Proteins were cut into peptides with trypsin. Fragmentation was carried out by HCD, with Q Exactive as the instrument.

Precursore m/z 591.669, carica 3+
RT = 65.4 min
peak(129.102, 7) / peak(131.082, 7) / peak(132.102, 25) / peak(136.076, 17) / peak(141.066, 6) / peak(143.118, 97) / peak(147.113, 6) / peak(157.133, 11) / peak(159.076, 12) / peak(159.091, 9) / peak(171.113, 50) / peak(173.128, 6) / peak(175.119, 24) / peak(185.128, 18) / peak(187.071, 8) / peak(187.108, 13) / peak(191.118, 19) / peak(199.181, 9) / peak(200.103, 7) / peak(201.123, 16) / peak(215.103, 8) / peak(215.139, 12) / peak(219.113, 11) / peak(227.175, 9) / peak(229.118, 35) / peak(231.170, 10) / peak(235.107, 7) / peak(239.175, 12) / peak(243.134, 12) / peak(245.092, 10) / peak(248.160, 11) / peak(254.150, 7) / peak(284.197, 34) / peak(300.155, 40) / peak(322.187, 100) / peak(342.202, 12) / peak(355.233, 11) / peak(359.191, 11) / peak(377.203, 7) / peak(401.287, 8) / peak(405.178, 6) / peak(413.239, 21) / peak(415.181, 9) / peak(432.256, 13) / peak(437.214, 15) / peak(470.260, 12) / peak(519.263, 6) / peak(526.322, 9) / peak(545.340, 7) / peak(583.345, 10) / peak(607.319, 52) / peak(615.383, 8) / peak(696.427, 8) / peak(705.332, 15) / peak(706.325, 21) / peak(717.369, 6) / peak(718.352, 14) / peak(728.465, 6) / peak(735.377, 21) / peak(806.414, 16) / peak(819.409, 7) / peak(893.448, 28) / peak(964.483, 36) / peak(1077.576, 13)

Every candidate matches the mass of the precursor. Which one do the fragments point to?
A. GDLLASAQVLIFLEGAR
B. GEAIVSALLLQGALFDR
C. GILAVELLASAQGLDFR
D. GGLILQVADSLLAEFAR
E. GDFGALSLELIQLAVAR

Answer: C

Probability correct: 0.99
Fragment assignments:
175.119  y1
322.187  y2
437.214  y3
219.113  y3^2
607.319  y5
735.377  y6
806.414  y7
893.448  y8
964.483  y9
1077.576  y10
171.113  b2
284.197  b3
355.233  b4
583.345  b6
696.427  b7
717.369  y6-H2O
718.352  y6-NH3
359.191  y6-H2O^2
143.118  a2
131.082  internal AS-CO
141.066  internal AS-H2O
157.133  internal LA-CO
159.076  internal AS
185.128  internal LA
199.181  internal IL-CO
200.103  internal AQ
201.123  internal VE-CO
215.139  internal EL-CO
227.175  internal IL
229.118  internal VE
243.134  internal EL
300.155  internal AVE
342.202  internal VEL
413.239  internal LAVE